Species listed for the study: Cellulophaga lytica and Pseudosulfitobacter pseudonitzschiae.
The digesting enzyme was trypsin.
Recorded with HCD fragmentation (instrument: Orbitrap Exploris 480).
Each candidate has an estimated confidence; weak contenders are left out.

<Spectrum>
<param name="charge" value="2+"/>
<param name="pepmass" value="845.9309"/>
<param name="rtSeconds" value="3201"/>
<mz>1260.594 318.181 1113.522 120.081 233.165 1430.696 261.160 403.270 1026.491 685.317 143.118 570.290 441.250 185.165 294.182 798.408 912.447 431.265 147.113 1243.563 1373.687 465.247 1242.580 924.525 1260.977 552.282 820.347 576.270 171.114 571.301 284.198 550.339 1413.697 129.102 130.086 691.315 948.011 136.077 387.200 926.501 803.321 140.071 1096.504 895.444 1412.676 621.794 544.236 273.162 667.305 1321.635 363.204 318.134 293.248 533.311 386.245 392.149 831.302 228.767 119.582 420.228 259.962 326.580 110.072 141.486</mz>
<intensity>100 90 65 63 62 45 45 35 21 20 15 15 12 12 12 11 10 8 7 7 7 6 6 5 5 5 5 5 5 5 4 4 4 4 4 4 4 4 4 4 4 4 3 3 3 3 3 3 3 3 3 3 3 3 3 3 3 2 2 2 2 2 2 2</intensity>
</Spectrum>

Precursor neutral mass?
It is 1689.847 Da, since (m/z − 1.00728) × 2 gives that value.

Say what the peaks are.
147.113 [y1 +K] | 294.182 [y2 +F] | 441.250 [y3 +F] | 570.290 [y4 +E] | 685.317 [y5 +D] | 798.408 [y6 +L] | 912.447 [y7 +N] | 1026.491 [y8 +N] | 1113.522 [y9 +S] | 1260.594 [y10 +F] | 1373.687 [y11 +I] | 1430.696 [y12 +G] | 261.160 [b2 +FL] | 318.181 [b3 +G] | 431.265 [b4 +I] | 129.102 [y1-H2O] | 130.086 [y1-NH3] | 552.282 [y4-H2O] | 667.305 [y5-H2O] | 1096.504 [y9-NH3] | 1242.580 [y10-H2O] | 1243.563 [y10-NH3] | 621.794 [y10-H2O^2+] | 1412.676 [y12-H2O] | 233.165 [a2] | 403.270 [a4] | 143.118 [internal-LG-CO] | 171.114 [internal-LG] | 284.198 [internal-LGI] | 392.149 [internal-DEF] | 120.081 [imm(F)]

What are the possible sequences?
FLGIFSNNLDEFFK
Assignment confidence: 99%
Also possible: n/a

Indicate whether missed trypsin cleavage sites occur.
Zero missed sites.

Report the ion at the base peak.
m/z 1260.594, ion y10, the last 10 residues (FSNNLDEFFK), charge 1+.

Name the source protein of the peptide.
Polyphosphate kinase (ppk, F0RIP0, Cellulophaga lytica), residues 39 to 52.

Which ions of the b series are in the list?
b2, b3 and b4.